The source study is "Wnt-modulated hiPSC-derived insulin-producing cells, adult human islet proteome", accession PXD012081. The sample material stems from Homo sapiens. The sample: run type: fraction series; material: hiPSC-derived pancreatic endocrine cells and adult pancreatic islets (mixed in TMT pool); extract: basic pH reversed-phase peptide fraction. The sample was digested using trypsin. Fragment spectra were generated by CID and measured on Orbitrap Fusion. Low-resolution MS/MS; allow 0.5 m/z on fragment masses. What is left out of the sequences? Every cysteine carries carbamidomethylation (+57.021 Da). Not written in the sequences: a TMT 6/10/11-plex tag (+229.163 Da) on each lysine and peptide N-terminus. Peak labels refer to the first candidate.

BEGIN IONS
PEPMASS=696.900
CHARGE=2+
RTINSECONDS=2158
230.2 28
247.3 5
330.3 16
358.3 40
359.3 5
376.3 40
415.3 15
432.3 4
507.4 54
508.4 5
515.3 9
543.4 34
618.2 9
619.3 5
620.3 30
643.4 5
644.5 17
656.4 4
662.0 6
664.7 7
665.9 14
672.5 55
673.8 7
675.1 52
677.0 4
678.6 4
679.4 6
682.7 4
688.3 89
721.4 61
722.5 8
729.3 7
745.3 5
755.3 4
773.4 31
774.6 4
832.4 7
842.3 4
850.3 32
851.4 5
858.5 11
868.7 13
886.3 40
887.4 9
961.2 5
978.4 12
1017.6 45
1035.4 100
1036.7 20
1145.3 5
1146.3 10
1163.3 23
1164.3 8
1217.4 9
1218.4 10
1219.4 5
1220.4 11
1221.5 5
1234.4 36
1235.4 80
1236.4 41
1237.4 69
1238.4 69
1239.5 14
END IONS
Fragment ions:
- y(1) +K, 376.3
- y(2) +M, 507.4
- y(3) +I, 620.3
- y(4) +T, 721.4
- y(5) +E, 850.3
- b(1) +Q, 358.3
- b(2) +G, 415.3
- b(3) +Q, 543.4
- b(4) +E, 672.5
- b(5) +T, 773.4
- b(7) +IM, 1017.6
- y(5)-H2O, 832.4
- b(5)-H2O, 755.3
- a(1), 330.3
- a(3), 515.3
- a(6), 858.5
- prec-H2O++, 688.3
- y(2) M+1, 508.4
- y(4) M+1, 722.5
- y(5) M+1, 851.4
Assignment: QGQETIMK
Certainty: almost certain, 99%
Bond coverage: 7 of 7 | Observed mass: 1391.785 Da | Order taken from the database: none